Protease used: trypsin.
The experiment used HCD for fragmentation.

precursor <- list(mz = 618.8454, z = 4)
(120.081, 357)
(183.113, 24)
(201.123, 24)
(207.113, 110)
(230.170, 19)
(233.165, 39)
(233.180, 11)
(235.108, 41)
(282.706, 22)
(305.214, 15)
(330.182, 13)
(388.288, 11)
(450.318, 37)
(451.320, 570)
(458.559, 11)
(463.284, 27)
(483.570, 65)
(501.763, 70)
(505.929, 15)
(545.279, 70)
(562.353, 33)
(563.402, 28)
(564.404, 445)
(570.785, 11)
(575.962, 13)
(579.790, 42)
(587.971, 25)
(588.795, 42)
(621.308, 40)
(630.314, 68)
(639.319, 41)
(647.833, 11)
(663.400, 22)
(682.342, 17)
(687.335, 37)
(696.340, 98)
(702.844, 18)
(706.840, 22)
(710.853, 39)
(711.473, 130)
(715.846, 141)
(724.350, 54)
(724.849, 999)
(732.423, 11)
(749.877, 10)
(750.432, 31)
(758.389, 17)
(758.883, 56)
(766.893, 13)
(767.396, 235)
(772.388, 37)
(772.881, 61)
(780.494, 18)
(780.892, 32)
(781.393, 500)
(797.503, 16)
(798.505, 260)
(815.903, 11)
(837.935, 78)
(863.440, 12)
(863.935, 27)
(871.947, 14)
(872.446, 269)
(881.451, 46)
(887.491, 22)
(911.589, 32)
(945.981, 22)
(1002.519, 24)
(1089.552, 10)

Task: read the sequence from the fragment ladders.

Precursor m/z 618.8454 at 4+ works out to 2471.352 Da neutral mass.

y series, read from the C-terminus, beginning at water plus a proton (19.018):
y1 451.320: +432.302 = K(+304.21)
y2 564.404: +113.084 = L/I
y3 711.473: +147.069 = F
y4 798.505: +87.032 = S
y5 911.589: +113.084 = L/I
Last y ion to whole peptide (MH+): 1560.77 = an unread stretch

b ladder, starting at 1.007 for a proton, read from the N-terminus:
b2 463.284: +462.277 = a gap that fits A + S, or G + T, after taking off the terminal +304.21 (order open)
b3 562.353: +99.069 = V
b4 663.400: +101.047 = T
b5 750.432: +87.032 = S
b6 887.491: +137.059 = H
b7 1002.519: +115.028 = D
b8 1089.552: +87.033 = S

Between the cleavages of b 1089.552 and y 911.589, by the precursor mass: 472.23 = an unread stretch

These singly charged ions give only part of the sequence: [gap 462.277]VTSHDS[gap 472.23]LSFLK(tmtpro). Read L as L or I.

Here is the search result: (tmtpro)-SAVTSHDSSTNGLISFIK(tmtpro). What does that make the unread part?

462.277 = (tmtpro)-SA (calculated 462.276)
472.23 = STNGL (calculated 472.228)
The whole peptide comes to 2471.352 Da, against 2471.352 measured.

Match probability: 99%
Ions assigned: b12++ 724.849, y1+ 451.320, b13++ 781.393, y2+ 564.404, immonium F 120.081, b15-H2O++ 872.446, y4+ 798.505, b12-H2O++ 715.846, y3+ 711.473, int. SF-CO 207.113, b11++ 696.340, b14++ 837.935, b7++ 501.763, b8++ 545.279, b10-H2O++ 630.314, b13-NH3++ 772.881, b15++ 881.451, b9-H2O++ 579.790, b9++ 588.795, b10++ 639.319, int. SF 235.108, b11-H2O++ 687.335, b13-H2O++ 772.388, b3+ 562.353, y5+ 911.589, b5+ 750.432, b2+ 463.284, int. VT-H2O 183.113, int. VT 201.123, b7+ 1002.519, b6+ 887.491, b4+ 663.400, b16-H2O++ 945.981, y2++ 282.706, y4-H2O+ 780.494, tag ion 305.214, b5-H2O+ 732.423, b8+ 1089.552